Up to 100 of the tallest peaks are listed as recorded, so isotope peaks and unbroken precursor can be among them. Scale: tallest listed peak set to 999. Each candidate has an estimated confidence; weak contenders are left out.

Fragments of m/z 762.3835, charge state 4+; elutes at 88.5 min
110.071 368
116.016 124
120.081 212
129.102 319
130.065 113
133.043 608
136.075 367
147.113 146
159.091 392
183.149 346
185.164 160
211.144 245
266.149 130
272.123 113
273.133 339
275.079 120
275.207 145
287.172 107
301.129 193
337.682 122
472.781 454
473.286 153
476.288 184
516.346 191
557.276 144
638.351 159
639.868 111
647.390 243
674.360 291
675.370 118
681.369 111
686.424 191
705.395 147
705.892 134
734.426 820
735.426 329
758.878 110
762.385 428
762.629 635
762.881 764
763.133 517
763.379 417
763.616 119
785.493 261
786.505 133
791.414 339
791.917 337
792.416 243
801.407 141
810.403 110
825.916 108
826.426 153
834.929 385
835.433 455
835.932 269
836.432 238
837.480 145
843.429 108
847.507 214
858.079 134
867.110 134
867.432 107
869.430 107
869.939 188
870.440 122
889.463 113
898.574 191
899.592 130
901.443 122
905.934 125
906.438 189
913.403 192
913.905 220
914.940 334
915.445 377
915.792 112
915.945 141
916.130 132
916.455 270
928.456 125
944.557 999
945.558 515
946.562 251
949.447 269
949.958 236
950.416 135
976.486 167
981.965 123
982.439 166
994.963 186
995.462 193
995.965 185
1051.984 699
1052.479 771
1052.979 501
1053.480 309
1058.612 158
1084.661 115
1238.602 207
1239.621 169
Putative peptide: PPAPLPLVIWHGMGDSC[Carbamidomethyl]C[Carbamidomethyl]NPLSMGAIKK (high)
PTMs: carbamidomethylation on C17 and carbamidomethylation on C18 | Molecular formula: C135H216N36O36S4 | Share of listed intensity explained: 72% | Cleavages seen: 20 of 27 | Taxon: Homo sapiens | Measured neutral mass: 3045.505 Da
Labelled peaks:
147.113	y1
275.207	y2
516.346	y5
647.390	y6
734.426	y7
847.507	y8
944.557	y9
472.781	y9^2
1058.612	y10
913.403	y17^2
266.149	b3
476.288	b5
686.424	b7
785.493	b8
898.574	b9
1084.661	b10
639.868	b12^2
705.395	b13^2
791.414	b15^2
834.929	b16^2
914.940	b17^2
994.963	b18^2
1051.984	b19^2
129.102	y1-18
825.916	b16-18^2
905.934	b17-18^2
762.385	p^4
183.149	PL-28 internal
211.144	PL internal
275.079	C[Carbamidomethyl]N internal
557.276	PLSMGA internal
110.071	H immonium
133.043	C(cam) immonium
159.091	W immonium
473.286	y9^2 iso1
705.892	b13^2 iso1
735.426	y7 iso1
762.629	p^4 iso1
762.881	p^4 iso2
763.133	p^4 iso3
791.917	b15^2 iso1
792.416	b15^2 iso2
835.433	b16^2 iso1
835.932	b16^2 iso2
836.432	b16^2 iso3
906.438	b17-18^2 iso1
913.905	y17^2 iso1
915.445	b17^2 iso1
915.945	b17^2 iso2
916.455	b17^2 iso3
945.558	y9 iso1
946.562	y9 iso2
995.462	b18^2 iso1
995.965	b18^2 iso2
1052.479	b19^2 iso1
1052.979	b19^2 iso2
1053.480	b19^2 iso3

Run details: The sample was taken from Homo sapiens. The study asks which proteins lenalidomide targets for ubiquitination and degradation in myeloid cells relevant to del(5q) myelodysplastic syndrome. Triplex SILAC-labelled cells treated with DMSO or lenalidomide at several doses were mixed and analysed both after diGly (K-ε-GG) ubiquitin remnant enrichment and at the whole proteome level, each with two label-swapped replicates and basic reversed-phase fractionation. Conditions of this sample: extract: whole proteome; method: triplex SILAC (light/medium/heavy), basic reversed-phase fractionation, Q Exactive; silac mix: light lenalidomide 1 uM, medium lenalidomide 10 uM, heavy DMSO; fraction: 13. Ions fragmented via HCD.